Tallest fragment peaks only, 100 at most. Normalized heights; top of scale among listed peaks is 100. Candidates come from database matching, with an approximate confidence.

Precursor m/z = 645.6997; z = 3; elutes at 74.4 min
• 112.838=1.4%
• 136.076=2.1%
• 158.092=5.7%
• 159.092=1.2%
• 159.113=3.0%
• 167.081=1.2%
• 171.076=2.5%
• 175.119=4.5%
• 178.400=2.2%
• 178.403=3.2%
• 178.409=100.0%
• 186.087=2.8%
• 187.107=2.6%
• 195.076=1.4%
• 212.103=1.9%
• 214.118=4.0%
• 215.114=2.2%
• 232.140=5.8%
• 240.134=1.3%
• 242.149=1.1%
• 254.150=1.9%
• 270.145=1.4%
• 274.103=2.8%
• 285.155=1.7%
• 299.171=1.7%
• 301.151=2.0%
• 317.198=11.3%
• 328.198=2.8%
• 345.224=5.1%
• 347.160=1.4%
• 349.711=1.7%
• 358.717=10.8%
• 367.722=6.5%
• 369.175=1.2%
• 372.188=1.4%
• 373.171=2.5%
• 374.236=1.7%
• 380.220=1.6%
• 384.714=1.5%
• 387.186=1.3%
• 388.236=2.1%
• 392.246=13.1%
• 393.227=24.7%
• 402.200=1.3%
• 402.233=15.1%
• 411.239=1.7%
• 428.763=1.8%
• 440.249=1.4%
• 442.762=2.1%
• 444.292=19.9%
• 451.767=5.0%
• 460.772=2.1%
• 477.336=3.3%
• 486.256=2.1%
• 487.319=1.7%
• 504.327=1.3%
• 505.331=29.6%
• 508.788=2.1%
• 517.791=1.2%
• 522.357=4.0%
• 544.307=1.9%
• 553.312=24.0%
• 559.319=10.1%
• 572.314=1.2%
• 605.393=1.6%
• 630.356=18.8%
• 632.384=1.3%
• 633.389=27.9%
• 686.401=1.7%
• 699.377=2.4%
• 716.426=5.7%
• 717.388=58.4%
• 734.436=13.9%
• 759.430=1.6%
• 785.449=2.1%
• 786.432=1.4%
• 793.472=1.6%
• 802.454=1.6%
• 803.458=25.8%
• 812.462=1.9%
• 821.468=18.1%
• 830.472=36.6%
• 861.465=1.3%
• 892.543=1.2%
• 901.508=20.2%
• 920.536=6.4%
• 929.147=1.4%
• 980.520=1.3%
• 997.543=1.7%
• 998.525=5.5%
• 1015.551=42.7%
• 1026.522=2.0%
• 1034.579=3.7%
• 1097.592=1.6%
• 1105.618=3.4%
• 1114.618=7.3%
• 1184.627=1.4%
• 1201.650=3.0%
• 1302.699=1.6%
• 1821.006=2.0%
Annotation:
158.092  y1-NH3
159.113  internal SV-CO
175.119  y1
186.087  internal NA
187.107  internal SV
214.118  internal VN
215.114  y2-NH3
232.140  y2
242.149  internal IQ
274.103  internal SAD
285.155  internal VNA
299.171  internal NAL
301.151  internal SVN
328.198  y3-NH3
345.224  y3
372.188  internal SVNA
373.171  internal SADV
387.186  internal LSAD
392.246  b1
402.200  internal TSVN
444.292  y4
477.336  a2
487.319  b2-H2O
505.331  b2
559.319  y5
605.393  a3
630.356  y6
633.389  b3
699.377  y7-H2O
716.426  b4-H2O
717.388  y7
734.436  b4
793.472  a5
803.458  b5-H2O
812.462  y8-H2O
821.468  b5
830.472  y8
892.543  a6
901.508  y9
920.536  b6
997.543  y10-H2O
998.525  y10-NH3
1015.551  y10
1034.579  b7
1097.592  y11-NH3
1105.618  b8
1114.618  y11
1184.627  y12-NH3
1201.650  y12
1302.699  y13
Top candidate: [+304.2071]-SIQTSVNALSADVLGR (prob. 0.99)
Chemical formula: C76[13C]7H144N22[15N]2O28; Monoisotopic mass: 1934.0757 Da; Mass error: +0.8 ppm; Protein: T-complex protein 1 subunit eta (CCT7, Q99832); Protein's organism: Homo sapiens; Termini: one end was not made by the enzyme; Residues whose order the peaks leave open: none

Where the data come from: Organism(s): Homo sapiens. Sample conditions: strain: HCT116; material: cell lysate; extract: soluble fraction after 48-58 °C heat gradient; multiplexed treatments: water control, O-acetyl-ADP-ribose, ADP-ribose, nicotinamide, NAD, AMP (1 mM each). The protease used was trypsin. Recorded with HCD fragmentation (instrument: Orbitrap Fusion Lumos).